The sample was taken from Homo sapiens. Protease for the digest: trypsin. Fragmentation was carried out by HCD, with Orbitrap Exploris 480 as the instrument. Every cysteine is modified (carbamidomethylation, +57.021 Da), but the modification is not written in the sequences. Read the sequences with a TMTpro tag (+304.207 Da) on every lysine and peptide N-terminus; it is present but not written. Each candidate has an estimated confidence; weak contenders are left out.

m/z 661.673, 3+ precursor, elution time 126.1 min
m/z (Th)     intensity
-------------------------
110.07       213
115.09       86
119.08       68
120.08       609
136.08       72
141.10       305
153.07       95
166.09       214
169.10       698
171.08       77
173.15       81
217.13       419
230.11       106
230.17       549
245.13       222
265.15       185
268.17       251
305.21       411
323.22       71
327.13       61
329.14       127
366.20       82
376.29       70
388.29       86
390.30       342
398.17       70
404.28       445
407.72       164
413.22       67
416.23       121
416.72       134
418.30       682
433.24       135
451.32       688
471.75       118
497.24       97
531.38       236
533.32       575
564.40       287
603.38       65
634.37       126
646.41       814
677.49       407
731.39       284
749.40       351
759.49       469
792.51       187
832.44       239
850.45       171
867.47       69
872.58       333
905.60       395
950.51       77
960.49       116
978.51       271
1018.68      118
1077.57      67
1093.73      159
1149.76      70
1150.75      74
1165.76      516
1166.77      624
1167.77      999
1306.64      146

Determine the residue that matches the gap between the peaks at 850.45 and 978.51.
Gap: 128.06 | Match: glutamine (Q) | Residue mass: 128.06

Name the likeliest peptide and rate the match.
VEESTQVGGDPFPAVF
Match confidence: very strong
Could also be: none

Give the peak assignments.
imm F: 120.08
y1: 166.09
y2: 265.15
internal PAV: 268.17
tag ion: 305.21
internal GGDP: 327.13
internal VGGD: 329.14
a1: 376.29
b1: 404.28
internal PFPA: 413.22
y4: 433.24
b2: 533.32
a3: 634.37
b4-H2O: 731.39
b4: 749.40
b5-H2O: 832.44
b5: 850.45
a6: 950.51
b6-H2O: 960.49
b6: 978.51
b7: 1077.57
b10: 1306.64

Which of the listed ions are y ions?
y1, y2 and y4.

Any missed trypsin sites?
No, none.